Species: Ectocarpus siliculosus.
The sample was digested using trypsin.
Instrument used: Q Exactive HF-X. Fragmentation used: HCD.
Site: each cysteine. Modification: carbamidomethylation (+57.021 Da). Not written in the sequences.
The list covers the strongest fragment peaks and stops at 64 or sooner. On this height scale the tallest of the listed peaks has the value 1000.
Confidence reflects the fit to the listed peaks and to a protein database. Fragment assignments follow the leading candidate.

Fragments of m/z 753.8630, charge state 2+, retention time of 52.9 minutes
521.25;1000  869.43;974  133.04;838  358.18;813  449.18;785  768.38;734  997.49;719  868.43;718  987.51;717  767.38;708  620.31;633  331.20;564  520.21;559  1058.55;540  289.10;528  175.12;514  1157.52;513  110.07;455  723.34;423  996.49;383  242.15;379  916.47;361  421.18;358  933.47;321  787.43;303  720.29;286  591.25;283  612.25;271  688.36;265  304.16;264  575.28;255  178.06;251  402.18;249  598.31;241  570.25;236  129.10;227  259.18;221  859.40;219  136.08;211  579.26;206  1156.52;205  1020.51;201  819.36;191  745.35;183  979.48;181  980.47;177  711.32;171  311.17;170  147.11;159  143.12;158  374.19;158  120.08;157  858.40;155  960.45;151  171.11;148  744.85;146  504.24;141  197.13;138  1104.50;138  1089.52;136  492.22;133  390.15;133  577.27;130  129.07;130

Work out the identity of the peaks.
  175.12 y1
  304.16 y2
  504.24 y4
  575.28 y5
  688.36 y6
  787.43 y7
  916.47 y8
  987.51 y9
  1058.55 y10
  598.31 y11^2+
  449.18 b4
  520.21 b5
  591.25 b6
  720.29 b7
  819.36 b8
  421.18 a4
  492.22 a5
  744.85 precursor-18^2+
  745.35 precursor-17^2+
  110.07 imm. H

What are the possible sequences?
- [-17.0265]-QAEHAAEVIAAEER: 0.99

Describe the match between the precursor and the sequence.
The m/z should be 753.8628 in theory, so the error is +0.3 ppm.

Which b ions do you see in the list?
b4, b5, b6, b7 and b8.